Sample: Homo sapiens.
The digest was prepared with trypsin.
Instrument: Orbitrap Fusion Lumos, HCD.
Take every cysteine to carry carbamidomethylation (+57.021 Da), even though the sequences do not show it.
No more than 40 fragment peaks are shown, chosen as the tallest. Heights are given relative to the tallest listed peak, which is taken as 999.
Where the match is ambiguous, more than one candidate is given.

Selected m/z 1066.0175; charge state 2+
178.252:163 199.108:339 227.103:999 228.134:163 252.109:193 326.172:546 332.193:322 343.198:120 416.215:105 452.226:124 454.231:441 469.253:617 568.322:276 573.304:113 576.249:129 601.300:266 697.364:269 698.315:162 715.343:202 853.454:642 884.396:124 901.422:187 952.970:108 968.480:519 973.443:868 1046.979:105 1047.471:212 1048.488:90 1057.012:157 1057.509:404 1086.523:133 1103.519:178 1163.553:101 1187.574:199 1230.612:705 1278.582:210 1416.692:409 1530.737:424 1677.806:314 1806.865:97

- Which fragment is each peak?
  199.108 (a2), 227.103 (b2), 228.134 (internal VQ), 252.109 (internal HN), 326.172 (b3), 332.193 (y3), 452.226 (y4-NH3), 454.231 (b4), 469.253 (y4), 568.322 (y5), 573.304 (a5), 601.300 (b5), 697.364 (y6), 698.315 (b6-NH3), 715.343 (b6), 853.454 (y8), 884.396 (b7-NH3), 901.422 (b7), 952.970 (y16 2+), 968.480 (y9), 1057.012 (precursor-H2O 2+), 1057.509 (precursor-NH3 2+), 1163.553 (b9), 1230.612 (y11), 1278.582 (b10), 1416.692 (y12), 1530.737 (y13), 1677.806 (y14)

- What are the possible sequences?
  PEVQFNWYVDGVEVHNAK
P(correct): 0.99